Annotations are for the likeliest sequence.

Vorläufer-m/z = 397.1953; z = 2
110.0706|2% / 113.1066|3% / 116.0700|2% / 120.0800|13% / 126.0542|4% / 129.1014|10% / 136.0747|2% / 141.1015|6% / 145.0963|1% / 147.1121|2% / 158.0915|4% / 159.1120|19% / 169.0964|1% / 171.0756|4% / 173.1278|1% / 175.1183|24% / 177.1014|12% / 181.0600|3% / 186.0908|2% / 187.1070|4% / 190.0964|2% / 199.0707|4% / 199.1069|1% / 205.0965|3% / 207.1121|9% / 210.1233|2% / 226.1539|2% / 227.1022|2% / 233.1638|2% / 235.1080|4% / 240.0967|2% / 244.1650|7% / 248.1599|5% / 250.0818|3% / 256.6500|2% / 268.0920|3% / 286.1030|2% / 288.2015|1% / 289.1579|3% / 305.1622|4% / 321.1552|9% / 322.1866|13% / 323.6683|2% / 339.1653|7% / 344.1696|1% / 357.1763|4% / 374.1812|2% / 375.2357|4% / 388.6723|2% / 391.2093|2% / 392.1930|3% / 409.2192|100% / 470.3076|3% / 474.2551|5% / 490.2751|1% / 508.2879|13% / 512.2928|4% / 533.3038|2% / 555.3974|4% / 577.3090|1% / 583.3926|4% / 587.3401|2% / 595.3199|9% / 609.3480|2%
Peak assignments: y3 = 409.22, y1 = 175.12, SV-28 internal = 159.11, y2 = 322.19, immonium F = 120.08, y4 = 508.29, y5 = 595.32, SF-28 internal = 207.11, y1-17 = 158.09, SF internal = 235.11, a2 = 171.08, SV internal = 187.11, b2 = 199.07, y2-17 = 305.16, b2-18 = 181.06, y3-17 = 392.19, y5-18^2 = 289.16, b3-18 = 268.09, y3-18 = 391.21, b3 = 286.10, y5-18 = 577.31, SV-18 internal = 169.10, y4-18 = 490.28
Putative peptide: [Gln->pyro-Glu]-QSSVSFR (0.99)
PTMs: cyclisation to pyroglutamate on the N-terminus | Molecular formula: C34H52N10O12 | Error: -0.7 ppm | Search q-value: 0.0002 | Observed mass: 792.376 Da | Order taken from the database: Q1-S2
Another precursor seems to contribute: VRLTLPHSIR (3+), giving y2 = 288.20, y3 = 375.24, b4 = 470.31, y4 = 512.29, b5 = 583.39, y5 = 609.35

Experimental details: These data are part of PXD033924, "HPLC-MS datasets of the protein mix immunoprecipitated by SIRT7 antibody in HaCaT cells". The sample was prepared from Homo sapiens. Conditions of this sample: strain: HaCaT; material: keratinocyte cell lysate; medium: DMEM with 10% fetal bovine serum. Digestion enzyme: trypsin. Spectra from Orbitrap Fusion, fragmentation method HCD.